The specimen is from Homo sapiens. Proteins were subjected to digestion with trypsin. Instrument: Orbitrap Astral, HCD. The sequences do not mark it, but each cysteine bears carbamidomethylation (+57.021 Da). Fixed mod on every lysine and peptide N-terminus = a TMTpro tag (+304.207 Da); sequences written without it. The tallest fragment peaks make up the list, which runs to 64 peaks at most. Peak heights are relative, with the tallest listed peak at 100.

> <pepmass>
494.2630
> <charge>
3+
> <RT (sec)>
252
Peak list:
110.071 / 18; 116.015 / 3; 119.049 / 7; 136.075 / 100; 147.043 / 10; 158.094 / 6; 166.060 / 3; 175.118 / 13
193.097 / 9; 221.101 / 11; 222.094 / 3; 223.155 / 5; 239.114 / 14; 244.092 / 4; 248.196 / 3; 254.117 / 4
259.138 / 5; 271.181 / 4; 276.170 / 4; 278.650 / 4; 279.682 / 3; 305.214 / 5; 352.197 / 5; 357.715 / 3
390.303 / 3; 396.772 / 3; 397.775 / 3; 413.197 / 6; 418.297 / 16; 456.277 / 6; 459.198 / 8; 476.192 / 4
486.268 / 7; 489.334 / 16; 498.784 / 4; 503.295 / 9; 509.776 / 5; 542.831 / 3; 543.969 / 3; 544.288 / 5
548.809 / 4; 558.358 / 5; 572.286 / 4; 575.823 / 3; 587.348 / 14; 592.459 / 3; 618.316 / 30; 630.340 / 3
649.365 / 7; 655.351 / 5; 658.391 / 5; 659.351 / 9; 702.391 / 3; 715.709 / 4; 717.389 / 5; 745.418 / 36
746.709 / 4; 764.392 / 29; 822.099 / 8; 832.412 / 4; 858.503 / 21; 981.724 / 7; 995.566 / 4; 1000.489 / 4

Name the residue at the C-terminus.
Arginine (R).

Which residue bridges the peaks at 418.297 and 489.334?
They sit 71.037 apart, and that matches alanine (A) (residue mass 71.037).

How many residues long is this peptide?
10 residues in total.

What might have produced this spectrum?
LACDVDQVTR
Estimated confidence: 99%

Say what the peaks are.
158.094 -> y1-NH3, 175.118 -> y1, 259.138 -> y2-NH3, 276.170 -> y2, 305.214 -> intact tag, 390.303 -> a1, 418.297 -> b1, 486.268 -> y4-NH3, 489.334 -> b2, 503.295 -> y4, 618.316 -> y5, 649.365 -> b3, 717.389 -> y6, 764.392 -> b4, 832.412 -> y7

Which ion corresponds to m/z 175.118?
The m/z 175.118 peak is y1, meaning the last residue (R), charge 1+.

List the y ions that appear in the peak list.
y1, y2, y4, y5, y6 and y7.

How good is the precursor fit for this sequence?
Calculation gives m/z 494.2631, hence an error of -0.3 ppm.